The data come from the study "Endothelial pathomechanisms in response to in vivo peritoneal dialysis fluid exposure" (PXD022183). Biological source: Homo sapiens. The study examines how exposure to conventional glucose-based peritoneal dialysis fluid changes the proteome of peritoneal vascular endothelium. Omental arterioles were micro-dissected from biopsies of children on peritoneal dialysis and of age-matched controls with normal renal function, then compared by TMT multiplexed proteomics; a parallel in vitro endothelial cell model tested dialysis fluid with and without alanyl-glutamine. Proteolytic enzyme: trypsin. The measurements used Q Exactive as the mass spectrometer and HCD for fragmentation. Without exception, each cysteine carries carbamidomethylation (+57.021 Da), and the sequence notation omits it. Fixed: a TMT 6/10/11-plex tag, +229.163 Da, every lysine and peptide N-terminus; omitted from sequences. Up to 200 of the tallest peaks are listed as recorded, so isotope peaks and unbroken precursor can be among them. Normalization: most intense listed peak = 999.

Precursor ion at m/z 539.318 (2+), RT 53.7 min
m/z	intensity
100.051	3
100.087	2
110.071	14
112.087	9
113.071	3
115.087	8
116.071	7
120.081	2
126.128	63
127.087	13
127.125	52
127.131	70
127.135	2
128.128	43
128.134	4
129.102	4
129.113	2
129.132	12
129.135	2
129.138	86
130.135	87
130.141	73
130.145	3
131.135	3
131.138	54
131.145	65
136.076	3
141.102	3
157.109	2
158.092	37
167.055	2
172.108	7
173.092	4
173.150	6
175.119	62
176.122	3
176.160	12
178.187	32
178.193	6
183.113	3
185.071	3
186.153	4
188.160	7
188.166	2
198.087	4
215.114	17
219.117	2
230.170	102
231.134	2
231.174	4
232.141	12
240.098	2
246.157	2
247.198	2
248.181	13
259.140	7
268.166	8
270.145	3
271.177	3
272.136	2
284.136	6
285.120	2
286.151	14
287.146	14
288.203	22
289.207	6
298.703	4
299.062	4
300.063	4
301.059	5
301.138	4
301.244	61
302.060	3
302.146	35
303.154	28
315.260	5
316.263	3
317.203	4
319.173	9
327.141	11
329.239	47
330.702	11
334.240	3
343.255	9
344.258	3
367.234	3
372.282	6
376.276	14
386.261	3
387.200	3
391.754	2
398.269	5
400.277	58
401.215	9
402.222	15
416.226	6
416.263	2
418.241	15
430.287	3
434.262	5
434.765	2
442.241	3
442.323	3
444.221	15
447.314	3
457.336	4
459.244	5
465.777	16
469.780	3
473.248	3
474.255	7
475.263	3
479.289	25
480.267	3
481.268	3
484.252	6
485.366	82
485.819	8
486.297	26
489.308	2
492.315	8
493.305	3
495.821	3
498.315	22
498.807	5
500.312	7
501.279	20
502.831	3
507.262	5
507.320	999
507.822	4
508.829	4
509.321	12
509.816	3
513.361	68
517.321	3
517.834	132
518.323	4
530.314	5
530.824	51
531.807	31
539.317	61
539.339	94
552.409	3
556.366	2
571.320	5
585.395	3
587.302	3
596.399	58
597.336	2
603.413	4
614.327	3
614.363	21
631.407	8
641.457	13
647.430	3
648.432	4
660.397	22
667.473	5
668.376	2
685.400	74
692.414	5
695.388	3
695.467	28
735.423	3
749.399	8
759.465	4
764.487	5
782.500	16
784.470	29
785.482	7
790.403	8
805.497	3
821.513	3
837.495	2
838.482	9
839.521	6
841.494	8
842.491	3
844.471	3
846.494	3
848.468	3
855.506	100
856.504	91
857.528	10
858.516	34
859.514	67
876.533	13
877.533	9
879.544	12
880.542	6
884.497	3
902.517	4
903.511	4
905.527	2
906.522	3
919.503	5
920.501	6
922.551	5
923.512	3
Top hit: VAIM[Oxidation]VSGR, 99%
Modifications: oxidation on M4 | Theoretical neutral mass: 1076.6215 Da | Matched intensity: 64% | Backbone bonds with an ion: 7 of 7 | Residues whose order the peaks leave open: none
Explained peaks:
ion	m/z
y1	175.119
y2	232.141
y3	319.173
y4	418.241
y7	749.399
b1	329.239
b2	400.277
b3	513.361
b4	660.397
b5	759.465
b6	846.494
b7	903.511
y1-H2O	157.109
y1-NH3	158.092
y2-NH3	215.114
y3-NH3	302.146
y4-NH3	401.215
y5-CH4SO	501.279
y6-CH4SO	614.363
y7-CH4SO	685.400
b4-CH4SO	596.399
b5-CH4SO	695.467
b6-CH4SO	782.500
b7-CH4SO	839.521
a1	301.244
a2	372.282
a3	485.366
p-CH4SO 2+	507.320
p-H2O 2+	530.314
p 2+	539.317
imm(R-NH3)	112.087
imm(R)	129.113
intact tag	230.170
tag reporter	126.128
tag reporter	127.125
tag reporter	127.131
tag reporter	127.135
tag reporter	128.128
tag reporter	128.134
tag reporter	129.132
tag reporter	129.135
tag reporter	129.138
tag reporter	130.135
tag reporter	130.141
tag reporter	130.145
tag reporter	131.135
tag reporter	131.138
tag reporter	131.145
y1 13C	176.122
intact tag 13C	231.174
p-CH4SO 2+ 13C	507.822